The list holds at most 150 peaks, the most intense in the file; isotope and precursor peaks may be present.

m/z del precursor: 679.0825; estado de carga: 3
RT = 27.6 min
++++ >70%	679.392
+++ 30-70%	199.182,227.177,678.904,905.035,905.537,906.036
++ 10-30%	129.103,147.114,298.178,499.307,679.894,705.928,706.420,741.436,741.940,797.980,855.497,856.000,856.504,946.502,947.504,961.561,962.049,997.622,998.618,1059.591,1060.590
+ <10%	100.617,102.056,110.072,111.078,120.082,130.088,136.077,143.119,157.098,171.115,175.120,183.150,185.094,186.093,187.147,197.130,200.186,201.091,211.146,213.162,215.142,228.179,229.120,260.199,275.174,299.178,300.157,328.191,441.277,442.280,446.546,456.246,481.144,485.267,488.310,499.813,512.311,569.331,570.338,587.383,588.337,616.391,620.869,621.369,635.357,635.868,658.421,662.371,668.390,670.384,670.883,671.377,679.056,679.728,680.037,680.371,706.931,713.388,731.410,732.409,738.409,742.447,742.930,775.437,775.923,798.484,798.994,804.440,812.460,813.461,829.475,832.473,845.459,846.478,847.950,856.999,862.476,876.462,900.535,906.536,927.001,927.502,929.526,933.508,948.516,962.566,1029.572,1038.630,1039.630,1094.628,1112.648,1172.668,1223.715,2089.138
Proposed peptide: IIVDLAGIKDPNKAVEVLK
Confidence in the match: high
Also possible: n/a
Formula: C93H163N23O27 | Calculated mass: 2034.2089 Da | Share of listed intensity explained: 54% | Cleavages seen: 15 of 18 | Species: Acididesulfobacillus acetoxydans | Observed mass: 2034.226 Da | Order taken from the database: G7-I8, N12-K13, E16-V17
Peaks accounted for: y1 = 147.114 | y2 = 260.199 | y4 = 488.310 | y5 = 587.383 | y6 = 658.421 | y8 = 900.535 | y9 = 997.622 | y9++ = 499.307 | y10 = 1112.648 | y11++ = 620.869 | y13++ = 705.928 | y14++ = 741.436 | y15++ = 797.980 | y16++ = 855.497 | y17++ = 905.035 | y18++ = 961.561 | b2 = 227.177 | b4 = 441.277 | b10 = 1038.630 | y1-H2O = 129.103 | y1-NH3 = 130.088 | y10-H2O = 1094.628 | y11-NH3 = 1223.715 | y16-H2O++ = 846.478 | a2 = 199.182 | GI-CO internal = 143.119 | GI internal = 171.115 | IV internal = 213.162 | DL internal = 229.120 | DLA internal = 300.157 | IVD internal = 328.191 | immonium E = 102.056 | a2 M+1 = 200.186 | b2 M+1 = 228.179 | b4 M+1 = 442.280 | y9++ M+1 = 499.813 | y11++ M+1 = 621.369 | y14++ M+1 = 741.940 | y14++ M+2 = 742.447 | y15++ M+1 = 798.484 | y16++ M+1 = 856.000 | y16++ M+2 = 856.504 | y16++ M+3 = 856.999 | y17++ M+1 = 905.537 | y17++ M+2 = 906.036 | y17++ M+3 = 906.536 | y9 M+1 = 998.618 | b10 M+1 = 1039.630

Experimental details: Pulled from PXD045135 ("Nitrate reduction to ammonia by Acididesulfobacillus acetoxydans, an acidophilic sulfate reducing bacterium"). Organism of origin: Acididesulfobacillus acetoxydans. Recorded for this sample: strain: DSM 29876; material: cells; medium: anoxic basal medium with glycerol and yeast extract; time: mid-exponential phase; treatment: nitrate as electron acceptor (20 mM nitrate). Peptides were generated by digestion with trypsin. Peptides were fragmented with HCD and the spectra were recorded on Orbitrap Exploris 480.